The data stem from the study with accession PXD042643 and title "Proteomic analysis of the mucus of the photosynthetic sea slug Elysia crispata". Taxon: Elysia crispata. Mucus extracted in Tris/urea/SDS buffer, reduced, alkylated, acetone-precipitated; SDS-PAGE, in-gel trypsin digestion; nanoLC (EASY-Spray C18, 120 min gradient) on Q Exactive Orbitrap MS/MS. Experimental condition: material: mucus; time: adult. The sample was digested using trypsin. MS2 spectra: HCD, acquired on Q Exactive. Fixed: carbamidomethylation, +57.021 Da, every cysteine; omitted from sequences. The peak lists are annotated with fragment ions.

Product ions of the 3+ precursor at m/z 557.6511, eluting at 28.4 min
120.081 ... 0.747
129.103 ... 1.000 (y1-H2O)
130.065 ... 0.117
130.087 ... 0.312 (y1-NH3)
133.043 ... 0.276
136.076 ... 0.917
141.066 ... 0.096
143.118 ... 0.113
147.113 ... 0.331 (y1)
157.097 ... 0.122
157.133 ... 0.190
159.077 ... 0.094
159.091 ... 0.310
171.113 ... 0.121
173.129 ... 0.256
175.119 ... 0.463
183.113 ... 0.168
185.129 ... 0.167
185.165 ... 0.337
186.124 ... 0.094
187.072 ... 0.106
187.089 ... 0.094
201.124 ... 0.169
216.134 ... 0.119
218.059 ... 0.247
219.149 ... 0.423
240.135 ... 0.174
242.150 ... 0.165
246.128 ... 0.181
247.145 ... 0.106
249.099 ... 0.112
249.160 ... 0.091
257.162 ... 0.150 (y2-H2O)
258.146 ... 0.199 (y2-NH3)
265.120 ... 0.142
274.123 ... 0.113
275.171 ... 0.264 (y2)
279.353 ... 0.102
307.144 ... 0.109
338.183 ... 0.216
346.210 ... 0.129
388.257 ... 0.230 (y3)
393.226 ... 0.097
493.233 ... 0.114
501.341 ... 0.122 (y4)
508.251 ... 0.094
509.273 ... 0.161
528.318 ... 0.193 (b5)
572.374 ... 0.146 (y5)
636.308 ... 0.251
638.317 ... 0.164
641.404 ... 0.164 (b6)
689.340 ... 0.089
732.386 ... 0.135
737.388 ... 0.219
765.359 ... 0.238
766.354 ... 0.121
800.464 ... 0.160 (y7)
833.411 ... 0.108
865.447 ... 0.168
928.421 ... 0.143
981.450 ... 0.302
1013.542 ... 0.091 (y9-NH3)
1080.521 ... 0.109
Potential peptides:
1) KLQASITENNAIIQK 0.99
Calculated monoisotopic mass: 1669.9363 Da | Explained intensity: 25% | Bond coverage: 8 of 14 | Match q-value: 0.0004 | From protein: Dynactin subunit 2 (RRG08_001765, A0AAE1AKM2) | Order taken from the database: K1-S5, T7-E8